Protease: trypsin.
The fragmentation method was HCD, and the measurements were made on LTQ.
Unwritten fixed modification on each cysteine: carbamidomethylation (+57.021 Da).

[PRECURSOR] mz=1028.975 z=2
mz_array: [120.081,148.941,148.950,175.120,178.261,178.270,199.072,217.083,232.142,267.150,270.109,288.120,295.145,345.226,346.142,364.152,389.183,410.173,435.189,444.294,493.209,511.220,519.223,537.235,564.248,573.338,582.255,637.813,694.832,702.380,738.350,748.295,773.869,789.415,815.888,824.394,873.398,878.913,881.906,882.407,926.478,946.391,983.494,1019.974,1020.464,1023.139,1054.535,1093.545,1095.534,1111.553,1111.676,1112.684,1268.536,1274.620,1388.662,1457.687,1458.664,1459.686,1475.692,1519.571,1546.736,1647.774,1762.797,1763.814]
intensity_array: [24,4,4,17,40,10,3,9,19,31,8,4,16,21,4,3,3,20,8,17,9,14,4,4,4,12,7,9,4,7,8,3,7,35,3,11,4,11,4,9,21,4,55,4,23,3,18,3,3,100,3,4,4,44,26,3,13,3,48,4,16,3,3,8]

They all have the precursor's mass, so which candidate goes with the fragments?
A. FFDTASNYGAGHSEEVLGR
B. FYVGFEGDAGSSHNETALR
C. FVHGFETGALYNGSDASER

A
Matched b and y ions per candidate: 29 for A, 1 for B and 1 for C.

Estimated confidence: 99%
Matched peaks:
y11 1111.553
y9 983.494
y14 1475.692
y12 1274.620
y7 789.415
a2 267.150
y13 1388.662
immonium F 120.081
precursor-NH3²⁺ 1020.464
y8 926.478
y3 345.226
b3 410.173
y2 232.142
y10 1054.535
y1 175.120
y4 444.294
y15 1546.736
b2 295.145
b4 511.220
y14-NH3 1458.664
y5 573.338
y16²⁺ 824.394
internal-DT 217.083
y12²⁺ 637.813
b4-H2O 493.209
internal-FDTA 435.189
y14²⁺ 738.350
internal-DTA-H2O 270.109
b5 582.255
y15²⁺ 773.869
y6 702.380
internal-FDT-H2O 346.142
precursor-H2O²⁺ 1019.974
y17-NH3²⁺ 873.398
b12 1268.536
internal-DTA 288.120
b5-H2O 564.248
y17²⁺ 881.906
y13²⁺ 694.832
b8 946.391
y16 1647.774
internal-FDT 364.152
y11-H2O 1093.545
y17 1762.797
internal-DT-H2O 199.072
y14-H2O 1457.687